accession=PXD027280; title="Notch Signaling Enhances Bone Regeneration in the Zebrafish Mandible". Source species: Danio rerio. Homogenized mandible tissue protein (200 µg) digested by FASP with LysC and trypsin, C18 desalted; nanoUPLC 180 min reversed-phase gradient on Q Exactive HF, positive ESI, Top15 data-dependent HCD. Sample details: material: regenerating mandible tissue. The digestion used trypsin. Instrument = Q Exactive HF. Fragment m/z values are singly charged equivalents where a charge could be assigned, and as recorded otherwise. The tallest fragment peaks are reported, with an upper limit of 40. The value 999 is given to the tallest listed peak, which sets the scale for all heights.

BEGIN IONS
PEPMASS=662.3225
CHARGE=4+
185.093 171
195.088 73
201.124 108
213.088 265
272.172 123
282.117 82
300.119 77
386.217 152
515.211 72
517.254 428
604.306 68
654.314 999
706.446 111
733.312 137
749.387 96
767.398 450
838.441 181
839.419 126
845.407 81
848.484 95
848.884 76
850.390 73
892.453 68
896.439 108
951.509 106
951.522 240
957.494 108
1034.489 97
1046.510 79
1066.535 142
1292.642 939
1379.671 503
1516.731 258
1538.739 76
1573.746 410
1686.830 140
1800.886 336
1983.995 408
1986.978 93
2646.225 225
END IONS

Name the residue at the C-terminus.
Residue: arginine (R).

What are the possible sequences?
PDSTNFAINIGHSPEDIALHMNPR - 99%

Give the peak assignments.
a2	185.093
GH internal	195.088
b2	213.088
y2	272.172
b3	300.119
y3	386.217
b5	515.211
y4	517.254
y5	654.314
b7	733.312
y20^3+	749.387
y6	767.398
y7	838.441
y8	951.522
y17^2+	957.494
y9	1066.535
y11	1292.642
y12	1379.671
y13	1516.731
y14	1573.746
y15	1686.830
y16	1800.886

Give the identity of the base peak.
It is y5 at m/z 654.314: the last 5 residues (HMNPR), charge 1+.

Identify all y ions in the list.
y2, y3, y4, y5, y6, y7, y8, y9, y11, y12, y13, y14, y15, y16, y17 and y20.

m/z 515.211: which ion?
The signal at m/z 515.211 corresponds to b5, namely the first 5 residues (PDSTN), charge 1+.